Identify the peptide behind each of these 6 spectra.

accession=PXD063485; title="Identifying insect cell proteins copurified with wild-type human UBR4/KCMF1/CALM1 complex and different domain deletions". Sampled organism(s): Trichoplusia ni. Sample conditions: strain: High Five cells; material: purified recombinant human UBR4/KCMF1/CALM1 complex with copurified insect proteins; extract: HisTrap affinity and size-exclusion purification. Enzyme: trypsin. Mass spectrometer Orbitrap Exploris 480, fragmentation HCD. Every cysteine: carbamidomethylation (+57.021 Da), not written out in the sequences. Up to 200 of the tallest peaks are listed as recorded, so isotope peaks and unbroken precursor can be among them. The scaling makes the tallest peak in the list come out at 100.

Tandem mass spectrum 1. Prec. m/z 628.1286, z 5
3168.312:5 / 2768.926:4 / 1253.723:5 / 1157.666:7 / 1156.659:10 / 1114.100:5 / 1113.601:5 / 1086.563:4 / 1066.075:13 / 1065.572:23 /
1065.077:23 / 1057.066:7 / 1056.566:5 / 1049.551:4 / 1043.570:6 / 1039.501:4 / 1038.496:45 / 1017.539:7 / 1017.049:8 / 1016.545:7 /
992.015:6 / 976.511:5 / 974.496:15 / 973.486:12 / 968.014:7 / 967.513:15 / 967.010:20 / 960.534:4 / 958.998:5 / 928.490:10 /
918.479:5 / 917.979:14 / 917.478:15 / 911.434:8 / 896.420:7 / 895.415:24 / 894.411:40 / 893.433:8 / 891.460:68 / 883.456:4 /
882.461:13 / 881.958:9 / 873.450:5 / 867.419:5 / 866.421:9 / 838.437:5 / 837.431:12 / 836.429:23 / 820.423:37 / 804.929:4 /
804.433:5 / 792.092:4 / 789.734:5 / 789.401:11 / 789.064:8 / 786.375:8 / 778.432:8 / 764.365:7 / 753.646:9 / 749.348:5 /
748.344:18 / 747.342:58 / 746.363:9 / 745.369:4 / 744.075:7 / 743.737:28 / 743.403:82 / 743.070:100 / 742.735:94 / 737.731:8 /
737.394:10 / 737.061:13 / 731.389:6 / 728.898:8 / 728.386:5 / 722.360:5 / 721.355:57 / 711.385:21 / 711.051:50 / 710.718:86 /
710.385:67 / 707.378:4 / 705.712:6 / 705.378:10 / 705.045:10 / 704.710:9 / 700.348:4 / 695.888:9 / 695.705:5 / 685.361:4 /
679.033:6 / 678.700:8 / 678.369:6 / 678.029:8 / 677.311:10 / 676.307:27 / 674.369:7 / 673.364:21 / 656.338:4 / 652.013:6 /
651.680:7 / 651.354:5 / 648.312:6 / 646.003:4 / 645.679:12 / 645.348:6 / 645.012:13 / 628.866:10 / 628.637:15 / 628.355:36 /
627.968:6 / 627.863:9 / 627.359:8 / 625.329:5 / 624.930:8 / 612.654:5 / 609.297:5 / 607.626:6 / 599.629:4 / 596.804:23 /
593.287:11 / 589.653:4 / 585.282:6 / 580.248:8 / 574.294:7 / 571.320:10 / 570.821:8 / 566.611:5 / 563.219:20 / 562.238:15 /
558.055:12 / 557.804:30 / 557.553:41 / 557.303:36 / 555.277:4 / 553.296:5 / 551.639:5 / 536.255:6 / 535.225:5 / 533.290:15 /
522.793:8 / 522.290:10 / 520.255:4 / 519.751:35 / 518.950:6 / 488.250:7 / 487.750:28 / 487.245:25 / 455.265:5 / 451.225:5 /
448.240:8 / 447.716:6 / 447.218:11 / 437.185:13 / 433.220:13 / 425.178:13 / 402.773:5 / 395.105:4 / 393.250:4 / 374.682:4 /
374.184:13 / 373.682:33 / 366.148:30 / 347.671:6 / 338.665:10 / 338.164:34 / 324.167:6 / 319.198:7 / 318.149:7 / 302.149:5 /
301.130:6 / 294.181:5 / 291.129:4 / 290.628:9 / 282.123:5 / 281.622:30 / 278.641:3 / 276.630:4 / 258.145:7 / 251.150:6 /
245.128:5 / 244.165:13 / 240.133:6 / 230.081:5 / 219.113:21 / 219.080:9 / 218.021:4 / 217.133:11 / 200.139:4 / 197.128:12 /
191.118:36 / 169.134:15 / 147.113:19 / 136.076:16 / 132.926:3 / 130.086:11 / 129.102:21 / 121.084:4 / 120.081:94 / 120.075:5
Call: QGGAEHLAFPPVVAGGPRATHIHYVANNQK
Certainty: fairly confident
Mods: none; Precursor mass error: -1.5 ppm; Share of listed intensity explained: 60%; Backbone bonds with an ion: 14 of 29
Labelled peaks:
  147.113 y1
  574.294 y5
  673.364 y6
  836.429 y7
  973.486 y8
  487.245 y8^2
  1086.563 y9
  881.958 y16^2
  917.478 y17^2
  967.010 y18^2
  645.012 y18^3
  1016.545 y19^2
  678.029 y19^3
  1065.077 y20^2
  710.385 y20^3
  1113.601 y21^2
  742.735 y21^3
  580.248 b6
  290.628 b6^2
  764.365 b8
  911.434 b9
  129.102 y1-H2O
  130.086 y1-NH3
  258.145 y2-NH3
  656.338 y6-NH3
  873.450 y16-NH3^2
  1056.566 y20-NH3^2
  425.178 b5-H2O
  562.238 b6-H2O
  563.219 b6-NH3
  281.622 b6-H2O^2
  676.307 b7-NH3
  338.164 b7-H2O^2
  746.363 b8-H2O
  747.342 b8-NH3
  373.682 b8-H2O^2
  893.433 b9-H2O
  894.411 b9-NH3
  447.218 b9-H2O^2
  169.134 PV-CO internal
  191.118 AF-CO internal
  197.128 PV internal
  217.133 FP-CO internal
  219.113 AF internal
  245.128 FP internal
  251.150 HL internal
  294.181 PPV internal
  301.130 HY internal
  393.250 PPVV internal
  120.081 immonium F
  136.076 immonium Y
  121.084 immonium F M+1
  282.123 b6-H2O^2 M+1
  291.129 b6^2 M+1
  338.665 b7-H2O^2 M+1
  374.184 b8-H2O^2 M+1
  374.682 b8-H2O^2 M+2
  447.716 b9-H2O^2 M+1
  487.750 y8^2 M+1
  488.250 y8^2 M+2
  645.348 y18^3 M+1
  645.679 y18^3 M+2
  674.369 y6 M+1
  677.311 b7-NH3 M+1
  678.369 y19^3 M+1
  678.700 y19^3 M+2
  679.033 y19^3 M+3
  710.718 y20^3 M+1
  711.051 y20^3 M+2
  711.385 y20^3 M+3
  743.070 y21^3 M+1
  743.403 y21^3 M+2
  743.737 y21^3 M+3
  748.344 b8-NH3 M+1
  749.348 b8-NH3 M+2
  837.431 y7 M+1
  838.437 y7 M+2
  882.461 y16^2 M+1
  895.415 b9-NH3 M+1
  896.420 b9-NH3 M+2
  917.979 y17^2 M+1
  918.479 y17^2 M+2
  967.513 y18^2 M+1
  968.014 y18^2 M+2
  1017.049 y19^2 M+1
  1057.066 y20-NH3^2 M+1
  1065.572 y20^2 M+1
  1066.075 y20^2 M+2
  1114.100 y21^2 M+1

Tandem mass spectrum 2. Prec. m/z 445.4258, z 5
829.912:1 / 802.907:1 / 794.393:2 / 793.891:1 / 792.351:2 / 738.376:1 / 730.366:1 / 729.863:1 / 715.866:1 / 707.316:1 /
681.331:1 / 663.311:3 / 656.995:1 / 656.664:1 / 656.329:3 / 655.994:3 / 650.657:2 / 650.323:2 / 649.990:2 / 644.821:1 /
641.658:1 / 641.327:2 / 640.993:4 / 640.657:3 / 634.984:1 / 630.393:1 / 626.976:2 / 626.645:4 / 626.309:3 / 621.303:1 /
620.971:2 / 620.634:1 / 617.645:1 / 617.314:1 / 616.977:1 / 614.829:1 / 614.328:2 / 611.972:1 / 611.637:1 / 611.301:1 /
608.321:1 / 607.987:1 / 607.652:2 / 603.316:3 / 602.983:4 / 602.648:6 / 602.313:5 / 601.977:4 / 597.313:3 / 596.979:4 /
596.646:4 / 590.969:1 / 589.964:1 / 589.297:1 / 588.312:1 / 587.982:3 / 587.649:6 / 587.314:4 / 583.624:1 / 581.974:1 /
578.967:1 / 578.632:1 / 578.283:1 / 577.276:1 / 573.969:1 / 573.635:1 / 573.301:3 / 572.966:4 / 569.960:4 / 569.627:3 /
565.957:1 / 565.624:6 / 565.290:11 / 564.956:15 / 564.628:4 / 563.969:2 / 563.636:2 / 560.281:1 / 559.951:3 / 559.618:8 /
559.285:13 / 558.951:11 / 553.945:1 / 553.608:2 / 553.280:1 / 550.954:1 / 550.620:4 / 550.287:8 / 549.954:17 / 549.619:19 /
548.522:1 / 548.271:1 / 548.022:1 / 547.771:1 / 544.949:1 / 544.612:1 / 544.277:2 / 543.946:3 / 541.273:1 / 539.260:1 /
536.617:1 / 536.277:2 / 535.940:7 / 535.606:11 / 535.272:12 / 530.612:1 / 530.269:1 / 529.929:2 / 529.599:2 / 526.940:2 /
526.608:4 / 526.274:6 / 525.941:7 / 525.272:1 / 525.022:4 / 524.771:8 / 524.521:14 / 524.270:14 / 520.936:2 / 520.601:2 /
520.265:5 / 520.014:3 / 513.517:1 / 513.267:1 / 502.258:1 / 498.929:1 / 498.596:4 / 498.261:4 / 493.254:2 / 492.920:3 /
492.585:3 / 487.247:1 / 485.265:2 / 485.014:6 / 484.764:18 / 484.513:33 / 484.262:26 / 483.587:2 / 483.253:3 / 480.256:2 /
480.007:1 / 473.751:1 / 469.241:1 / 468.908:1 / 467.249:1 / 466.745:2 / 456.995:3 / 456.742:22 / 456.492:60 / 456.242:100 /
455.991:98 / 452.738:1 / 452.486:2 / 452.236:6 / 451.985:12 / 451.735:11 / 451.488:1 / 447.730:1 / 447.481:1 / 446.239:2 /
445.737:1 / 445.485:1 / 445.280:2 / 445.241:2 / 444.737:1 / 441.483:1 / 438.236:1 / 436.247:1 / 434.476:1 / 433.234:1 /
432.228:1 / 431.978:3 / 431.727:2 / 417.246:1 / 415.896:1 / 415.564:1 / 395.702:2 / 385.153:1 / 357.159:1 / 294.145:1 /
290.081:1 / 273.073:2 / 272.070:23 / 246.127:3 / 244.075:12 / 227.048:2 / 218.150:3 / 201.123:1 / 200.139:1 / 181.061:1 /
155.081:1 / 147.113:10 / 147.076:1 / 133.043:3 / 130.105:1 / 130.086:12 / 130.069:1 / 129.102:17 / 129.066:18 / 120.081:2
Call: ECIPFRRFNGGVGRCAQAK
Certainty: fairly confident
Mods: only the fixed ones; Precursor mass error: -1.0 ppm; Share of listed intensity explained: 15%; Backbone bonds with an ion: 10 of 18
Labelled peaks:
  147.113 y1
  218.150 y2
  417.246 y4
  577.276 y5
  395.702 y7^2
  473.751 y9^2
  502.258 y10^2
  559.285 y11^2
  607.652 y16^3
  290.081 b2
  549.619 b14^3
  129.102 y1-H2O
  130.086 y1-NH3
  200.139 y2-H2O
  201.123 y2-NH3
  272.070 b2-H2O
  385.153 b3-H2O
  120.081 immonium F
  133.043 immonium C(cam)
  130.105 y1-H2O M+1
  273.073 b2-H2O M+1
  549.954 b14^3 M+1
  550.287 b14^3 M+2
  550.620 b14^3 M+3
  607.987 y16^3 M+1
  608.321 y16^3 M+2

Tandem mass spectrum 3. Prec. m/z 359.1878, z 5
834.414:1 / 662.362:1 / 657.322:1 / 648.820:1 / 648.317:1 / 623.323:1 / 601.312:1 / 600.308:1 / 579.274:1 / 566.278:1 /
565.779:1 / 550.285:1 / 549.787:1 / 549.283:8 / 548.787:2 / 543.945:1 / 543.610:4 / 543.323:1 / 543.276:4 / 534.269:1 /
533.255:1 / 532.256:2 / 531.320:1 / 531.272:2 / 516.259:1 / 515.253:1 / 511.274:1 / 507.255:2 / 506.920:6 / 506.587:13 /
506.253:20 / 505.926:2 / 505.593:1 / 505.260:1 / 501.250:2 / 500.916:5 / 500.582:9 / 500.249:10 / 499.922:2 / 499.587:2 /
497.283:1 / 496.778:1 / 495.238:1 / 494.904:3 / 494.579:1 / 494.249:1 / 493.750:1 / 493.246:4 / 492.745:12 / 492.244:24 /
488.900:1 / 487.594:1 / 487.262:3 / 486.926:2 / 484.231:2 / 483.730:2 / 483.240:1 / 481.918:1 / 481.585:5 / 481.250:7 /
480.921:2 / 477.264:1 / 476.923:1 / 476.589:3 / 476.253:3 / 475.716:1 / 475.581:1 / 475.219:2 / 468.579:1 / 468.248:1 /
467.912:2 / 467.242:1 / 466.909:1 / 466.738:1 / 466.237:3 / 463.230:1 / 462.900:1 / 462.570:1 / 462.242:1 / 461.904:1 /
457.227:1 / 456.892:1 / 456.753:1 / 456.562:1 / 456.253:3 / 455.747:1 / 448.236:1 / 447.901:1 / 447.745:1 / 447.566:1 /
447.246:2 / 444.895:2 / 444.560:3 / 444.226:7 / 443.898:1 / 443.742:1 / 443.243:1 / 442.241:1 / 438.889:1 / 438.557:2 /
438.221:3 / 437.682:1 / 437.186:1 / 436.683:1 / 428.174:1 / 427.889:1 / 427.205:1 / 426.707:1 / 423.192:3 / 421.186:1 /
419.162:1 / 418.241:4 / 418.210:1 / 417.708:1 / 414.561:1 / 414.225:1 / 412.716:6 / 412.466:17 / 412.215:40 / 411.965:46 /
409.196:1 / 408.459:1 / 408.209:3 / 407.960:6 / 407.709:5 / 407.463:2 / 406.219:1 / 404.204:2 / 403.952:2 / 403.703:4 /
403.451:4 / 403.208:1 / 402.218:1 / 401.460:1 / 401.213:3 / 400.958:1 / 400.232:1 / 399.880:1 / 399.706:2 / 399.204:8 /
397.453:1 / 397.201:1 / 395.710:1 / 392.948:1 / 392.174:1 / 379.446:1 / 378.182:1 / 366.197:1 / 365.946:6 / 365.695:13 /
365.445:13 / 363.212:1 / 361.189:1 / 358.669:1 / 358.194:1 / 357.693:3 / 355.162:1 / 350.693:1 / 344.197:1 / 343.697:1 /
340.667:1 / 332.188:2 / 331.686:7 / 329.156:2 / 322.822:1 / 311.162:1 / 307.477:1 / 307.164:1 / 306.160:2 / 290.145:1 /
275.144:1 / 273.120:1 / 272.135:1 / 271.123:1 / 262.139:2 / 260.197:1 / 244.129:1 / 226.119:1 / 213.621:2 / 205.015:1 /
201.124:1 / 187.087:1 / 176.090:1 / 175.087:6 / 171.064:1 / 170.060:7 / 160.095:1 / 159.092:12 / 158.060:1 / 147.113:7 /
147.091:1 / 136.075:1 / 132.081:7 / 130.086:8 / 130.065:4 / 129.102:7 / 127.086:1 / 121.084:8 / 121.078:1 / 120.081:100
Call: FWTRNRPGDLMRDK
Certainty: confident
Mods: none; Precursor mass error: +1.5 ppm; Share of listed intensity explained: 30%; Backbone bonds with an ion: 9 of 13
Labelled peaks:
  147.113 y1
  262.139 y2
  418.241 y3
  549.283 y4
  275.144 y4^2
  662.362 y5
  331.686 y5^2
  834.414 y7
  417.708 y7^2
  466.237 y8^2
  311.162 y8^3
  601.312 y10^2
  401.213 y10^3
  486.926 y12^3
  565.779 b9^2
  129.102 y1-H2O
  130.086 y1-NH3
  244.129 y2-H2O
  400.232 y3-H2O
  531.272 y4-H2O
  532.256 y4-NH3
  409.196 y7-NH3^2
  457.227 y8-H2O^2
  306.160 a2
  516.259 DLMR internal
  120.081 immonium F
  159.092 immonium W
  121.084 immonium F M+1
  160.095 immonium W M+1
  307.164 a2 M+1
  332.188 y5^2 M+1
  418.210 y7^2 M+1
  466.738 y8^2 M+1
  467.242 y8^2 M+2
  487.262 y12^3 M+1
  487.594 y12^3 M+2
  533.255 y4-NH3 M+1
  550.285 y4 M+1
  566.278 b9^2 M+1

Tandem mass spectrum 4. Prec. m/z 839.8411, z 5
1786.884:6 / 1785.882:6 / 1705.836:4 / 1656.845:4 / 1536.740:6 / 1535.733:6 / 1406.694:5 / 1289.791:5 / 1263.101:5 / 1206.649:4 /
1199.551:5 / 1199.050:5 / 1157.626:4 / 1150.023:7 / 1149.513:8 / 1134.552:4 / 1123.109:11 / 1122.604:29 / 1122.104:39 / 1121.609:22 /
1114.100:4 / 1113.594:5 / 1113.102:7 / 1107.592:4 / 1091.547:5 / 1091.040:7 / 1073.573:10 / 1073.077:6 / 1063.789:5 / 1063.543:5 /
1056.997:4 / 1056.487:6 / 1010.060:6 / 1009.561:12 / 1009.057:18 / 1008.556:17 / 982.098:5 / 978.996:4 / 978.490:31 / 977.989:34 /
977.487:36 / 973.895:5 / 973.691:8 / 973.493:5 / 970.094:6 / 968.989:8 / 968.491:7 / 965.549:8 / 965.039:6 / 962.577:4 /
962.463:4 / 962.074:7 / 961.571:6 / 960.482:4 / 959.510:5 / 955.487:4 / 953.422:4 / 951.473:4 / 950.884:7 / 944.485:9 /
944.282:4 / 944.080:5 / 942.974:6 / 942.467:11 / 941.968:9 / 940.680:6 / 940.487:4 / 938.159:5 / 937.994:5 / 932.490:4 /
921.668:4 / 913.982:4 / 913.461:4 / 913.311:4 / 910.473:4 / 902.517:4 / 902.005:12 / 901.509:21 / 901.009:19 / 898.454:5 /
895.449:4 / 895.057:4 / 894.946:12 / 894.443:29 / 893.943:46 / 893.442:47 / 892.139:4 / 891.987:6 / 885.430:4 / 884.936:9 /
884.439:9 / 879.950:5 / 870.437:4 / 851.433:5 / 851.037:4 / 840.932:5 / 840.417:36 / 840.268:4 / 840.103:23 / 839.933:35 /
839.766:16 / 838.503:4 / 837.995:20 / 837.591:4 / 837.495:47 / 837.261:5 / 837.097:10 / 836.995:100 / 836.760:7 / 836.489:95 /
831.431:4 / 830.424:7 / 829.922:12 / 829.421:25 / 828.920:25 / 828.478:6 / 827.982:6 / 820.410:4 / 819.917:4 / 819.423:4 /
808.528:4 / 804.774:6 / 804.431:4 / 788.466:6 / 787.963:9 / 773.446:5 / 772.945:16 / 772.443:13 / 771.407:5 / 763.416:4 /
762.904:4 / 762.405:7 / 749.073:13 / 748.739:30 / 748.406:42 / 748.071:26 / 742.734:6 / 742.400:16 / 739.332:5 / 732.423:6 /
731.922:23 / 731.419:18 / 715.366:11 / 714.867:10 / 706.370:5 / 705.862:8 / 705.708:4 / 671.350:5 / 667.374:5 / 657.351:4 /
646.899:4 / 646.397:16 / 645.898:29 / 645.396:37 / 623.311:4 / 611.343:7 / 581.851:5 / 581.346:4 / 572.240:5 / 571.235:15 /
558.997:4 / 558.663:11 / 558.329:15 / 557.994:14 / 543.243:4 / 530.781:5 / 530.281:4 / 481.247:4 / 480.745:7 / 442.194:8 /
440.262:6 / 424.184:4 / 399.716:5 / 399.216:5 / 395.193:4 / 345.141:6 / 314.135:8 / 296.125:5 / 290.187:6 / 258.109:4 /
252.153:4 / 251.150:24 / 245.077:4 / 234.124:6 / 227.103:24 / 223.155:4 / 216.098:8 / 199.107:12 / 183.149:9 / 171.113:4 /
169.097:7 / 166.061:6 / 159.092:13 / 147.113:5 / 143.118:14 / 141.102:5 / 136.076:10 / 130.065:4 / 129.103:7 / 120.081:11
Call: LHSQLSGRLDSFSLDEPAPESQEPIGDGPFFIGRVLRK
Certainty: fairly confident
Mods: none; Precursor mass error: +4.6 ppm; Share of listed intensity explained: 69%; Backbone bonds with an ion: 18 of 37
Labelled peaks:
  147.113 y1
  1289.791 y11
  645.396 y11^2
  731.419 y13^2
  787.963 y14^2
  836.489 y15^2
  557.994 y15^3
  901.009 y16^2
  965.039 y17^2
  1008.556 y18^2
  1073.077 y19^2
  1121.609 y20^2
  748.071 y20^3
  251.150 b2
  1107.592 b10
  671.350 b12^2
  714.867 b13^2
  771.407 b14^2
  1656.845 b15
  828.920 b15^2
  1785.882 b16
  893.442 b16^2
  941.968 b17^2
  977.487 b18^2
  129.103 y1-H2O
  827.982 y15-NH3^2
  705.862 b13-H2O^2
  762.405 b14-H2O^2
  819.917 b15-H2O^2
  884.439 b16-H2O^2
  968.491 b18-H2O^2
  223.155 a2
  141.102 PA-CO internal
  143.118 IG-CO internal
  169.097 PA internal
  171.113 IG internal
  199.107 EP-CO internal
  216.098 SQ internal
  227.103 EP internal
  245.077 DE internal
  258.109 QE internal
  296.125 PES-H2O internal
  314.135 PES internal
  345.141 ESQ internal
  395.193 EPAP internal
  442.194 PESQ internal
  571.235 PESQE internal
  120.081 immonium F
  252.153 b2 M+1
  558.329 y15^3 M+1
  558.663 y15^3 M+2
  558.997 y15^3 M+3
  572.240 PESQE internal M+1
  645.898 y11^2 M+1
  646.397 y11^2 M+2
  646.899 y11^2 M+3
  706.370 b13-H2O^2 M+1
  715.366 b13^2 M+1
  731.922 y13^2 M+1
  732.423 y13^2 M+2
  748.406 y20^3 M+1
  748.739 y20^3 M+2
  749.073 y20^3 M+3
  762.904 b14-H2O^2 M+1
  788.466 y14^2 M+1
  828.478 y15-NH3^2 M+1
  829.421 b15^2 M+1
  829.922 b15^2 M+2
  830.424 b15^2 M+3
  836.995 y15^2 M+1
  837.495 y15^2 M+2
  837.995 y15^2 M+3
  884.936 b16-H2O^2 M+1
  885.430 b16-H2O^2 M+2
  893.943 b16^2 M+1
  894.443 b16^2 M+2
  894.946 b16^2 M+3
  901.509 y16^2 M+1
  902.005 y16^2 M+2
  942.467 b17^2 M+1
  942.974 b17^2 M+2
  965.549 y17^2 M+1
  968.989 b18-H2O^2 M+1
  977.989 b18^2 M+1
  978.490 b18^2 M+2
  978.996 b18^2 M+3
  1009.057 y18^2 M+1
  1009.561 y18^2 M+2
  1010.060 y18^2 M+3
  1073.573 y19^2 M+1
  1122.104 y20^2 M+1
  1122.604 y20^2 M+2
  1123.109 y20^2 M+3
  1786.884 b16 M+1

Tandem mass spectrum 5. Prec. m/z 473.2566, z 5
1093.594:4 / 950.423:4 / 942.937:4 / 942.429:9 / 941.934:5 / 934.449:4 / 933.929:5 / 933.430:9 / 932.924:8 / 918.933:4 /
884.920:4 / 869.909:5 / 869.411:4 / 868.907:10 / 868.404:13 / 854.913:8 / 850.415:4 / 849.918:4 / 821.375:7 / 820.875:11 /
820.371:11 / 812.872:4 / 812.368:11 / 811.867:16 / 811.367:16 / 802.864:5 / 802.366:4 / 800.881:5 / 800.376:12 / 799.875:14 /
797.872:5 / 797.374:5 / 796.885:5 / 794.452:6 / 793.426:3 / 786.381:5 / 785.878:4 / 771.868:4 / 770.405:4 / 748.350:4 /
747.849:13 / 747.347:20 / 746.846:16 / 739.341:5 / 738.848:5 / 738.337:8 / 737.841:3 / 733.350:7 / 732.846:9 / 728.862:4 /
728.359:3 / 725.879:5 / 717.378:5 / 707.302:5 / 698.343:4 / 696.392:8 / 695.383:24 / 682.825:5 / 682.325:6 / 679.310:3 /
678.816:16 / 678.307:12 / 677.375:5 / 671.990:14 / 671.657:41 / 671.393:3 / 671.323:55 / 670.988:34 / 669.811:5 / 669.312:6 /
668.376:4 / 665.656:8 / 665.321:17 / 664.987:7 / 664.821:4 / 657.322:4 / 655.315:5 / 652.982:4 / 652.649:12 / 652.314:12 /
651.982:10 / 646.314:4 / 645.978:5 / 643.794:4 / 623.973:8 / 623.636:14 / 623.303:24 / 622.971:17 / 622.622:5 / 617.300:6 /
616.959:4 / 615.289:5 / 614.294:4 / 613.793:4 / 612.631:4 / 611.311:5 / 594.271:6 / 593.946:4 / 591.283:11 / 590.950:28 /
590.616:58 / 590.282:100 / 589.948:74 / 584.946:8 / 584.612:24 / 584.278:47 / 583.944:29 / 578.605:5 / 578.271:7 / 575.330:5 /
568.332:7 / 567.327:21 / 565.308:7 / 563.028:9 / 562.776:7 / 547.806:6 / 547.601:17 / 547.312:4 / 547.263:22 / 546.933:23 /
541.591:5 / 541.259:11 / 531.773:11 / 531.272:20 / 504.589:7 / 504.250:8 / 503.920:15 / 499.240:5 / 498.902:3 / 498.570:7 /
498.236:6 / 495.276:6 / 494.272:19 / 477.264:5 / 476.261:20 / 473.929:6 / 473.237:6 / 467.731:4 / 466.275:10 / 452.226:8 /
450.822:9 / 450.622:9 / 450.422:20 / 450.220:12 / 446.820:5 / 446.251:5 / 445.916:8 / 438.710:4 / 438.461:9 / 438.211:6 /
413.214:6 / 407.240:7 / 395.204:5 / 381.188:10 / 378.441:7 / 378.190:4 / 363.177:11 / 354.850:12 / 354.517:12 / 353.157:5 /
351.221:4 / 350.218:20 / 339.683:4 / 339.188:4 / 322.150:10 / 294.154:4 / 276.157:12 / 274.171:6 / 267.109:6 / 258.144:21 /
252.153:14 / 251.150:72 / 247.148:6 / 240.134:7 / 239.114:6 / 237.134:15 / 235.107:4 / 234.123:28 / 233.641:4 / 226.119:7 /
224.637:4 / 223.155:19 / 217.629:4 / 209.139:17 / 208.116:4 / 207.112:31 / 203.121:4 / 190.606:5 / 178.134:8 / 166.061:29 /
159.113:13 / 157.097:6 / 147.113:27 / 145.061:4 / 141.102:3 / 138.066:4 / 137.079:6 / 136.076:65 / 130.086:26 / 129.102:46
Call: AYNTHVIIDNKGEIVQTYRK
Certainty: fairly confident
Mods: none; Precursor mass error: +1.1 ppm; Share of listed intensity explained: 15%; Backbone bonds with an ion: 10 of 19
Labelled peaks:
  147.113 y1
  466.275 y3
  233.641 y3^2
  567.327 y4
  695.383 y5
  794.452 y6
  1093.594 y9
  668.376 y11^2
  445.916 y11^3
  725.879 y12^2
  235.107 b2
  728.359 b13^2
  129.102 y1-H2O
  130.086 y1-NH3
  677.375 y5-H2O
  339.188 y5-H2O^2
  339.683 y5-NH3^2
  717.378 y12-NH3^2
  562.776 b10-NH3^2
  207.112 a2
  136.076 immonium Y
  137.079 immonium Y M+1
  208.116 a2 M+1
  446.251 y11^3 M+1
  568.332 y4 M+1
  696.392 y5 M+1
  728.862 b13^2 M+1

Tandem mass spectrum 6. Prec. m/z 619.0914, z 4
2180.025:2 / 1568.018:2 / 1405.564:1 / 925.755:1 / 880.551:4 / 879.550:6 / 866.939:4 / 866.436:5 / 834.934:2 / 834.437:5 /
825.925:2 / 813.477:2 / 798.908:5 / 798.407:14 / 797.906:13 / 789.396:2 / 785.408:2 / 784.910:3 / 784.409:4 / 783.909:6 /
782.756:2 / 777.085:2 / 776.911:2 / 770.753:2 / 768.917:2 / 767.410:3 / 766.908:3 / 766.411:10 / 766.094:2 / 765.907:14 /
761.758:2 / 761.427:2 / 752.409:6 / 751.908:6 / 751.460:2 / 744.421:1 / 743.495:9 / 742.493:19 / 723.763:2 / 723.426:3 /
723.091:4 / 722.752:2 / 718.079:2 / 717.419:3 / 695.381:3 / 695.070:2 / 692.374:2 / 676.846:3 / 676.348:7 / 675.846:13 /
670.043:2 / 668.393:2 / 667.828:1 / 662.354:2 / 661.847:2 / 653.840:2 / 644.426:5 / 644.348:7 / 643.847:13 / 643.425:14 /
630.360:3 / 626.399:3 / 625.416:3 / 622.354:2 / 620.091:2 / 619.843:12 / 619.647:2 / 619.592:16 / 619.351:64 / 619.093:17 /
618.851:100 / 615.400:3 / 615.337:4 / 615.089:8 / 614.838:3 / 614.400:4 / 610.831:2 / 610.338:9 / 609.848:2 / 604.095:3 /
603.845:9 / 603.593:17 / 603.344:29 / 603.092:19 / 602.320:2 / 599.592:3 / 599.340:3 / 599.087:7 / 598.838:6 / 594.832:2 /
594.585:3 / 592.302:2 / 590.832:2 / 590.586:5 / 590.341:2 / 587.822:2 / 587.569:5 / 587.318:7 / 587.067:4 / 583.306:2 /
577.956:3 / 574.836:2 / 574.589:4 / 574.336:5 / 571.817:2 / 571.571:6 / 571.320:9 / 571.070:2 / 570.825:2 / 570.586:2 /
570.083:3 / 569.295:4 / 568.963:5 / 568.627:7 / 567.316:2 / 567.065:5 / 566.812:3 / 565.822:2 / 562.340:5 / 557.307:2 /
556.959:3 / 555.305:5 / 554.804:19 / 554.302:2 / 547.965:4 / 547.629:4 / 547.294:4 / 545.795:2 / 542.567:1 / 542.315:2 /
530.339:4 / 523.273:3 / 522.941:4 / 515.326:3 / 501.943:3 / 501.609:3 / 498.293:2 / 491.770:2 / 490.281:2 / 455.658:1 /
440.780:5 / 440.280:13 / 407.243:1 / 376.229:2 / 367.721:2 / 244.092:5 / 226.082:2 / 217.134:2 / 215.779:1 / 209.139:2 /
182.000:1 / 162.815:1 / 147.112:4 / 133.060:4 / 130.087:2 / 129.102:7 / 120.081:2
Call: DQFHIRM[Oxidation]RLHPFHVIRINK
Certainty: fairly confident
Mods: oxidation on M7; Precursor mass error: -2.9 ppm; Share of listed intensity explained: 33%; Backbone bonds with an ion: 8 of 18
Labelled peaks:
  147.112 y1
  530.339 y4
  643.425 y5
  742.493 y6
  879.550 y7
  440.280 y7^2
  562.340 y9^2
  695.070 y16^3
  244.092 b2
  675.846 b10^2
  797.906 b12^2
  866.436 b13^2
  577.956 b13^3
  129.102 y1-H2O
  130.087 y1-NH3
  626.399 y5-NH3
  622.354 y10-NH3^2
  226.082 b2-H2O
  789.396 b12-NH3^2
  603.092 parent-CH4SO^4
  614.838 parent-NH3^4
  619.093 parent^4
  120.081 immonium F
  440.780 y7^2 M+1
  603.344 parent-CH4SO^4 M+1
  603.593 parent-CH4SO^4 M+2
  603.845 parent-CH4SO^4 M+3
  615.089 parent-NH3^4 M+1
  615.337 parent-NH3^4 M+2
  644.426 y5 M+1
  676.348 b10^2 M+1
  676.846 b10^2 M+2
  743.495 y6 M+1
  798.407 b12^2 M+1
  798.908 b12^2 M+2
  866.939 b13^2 M+1
  880.551 y7 M+1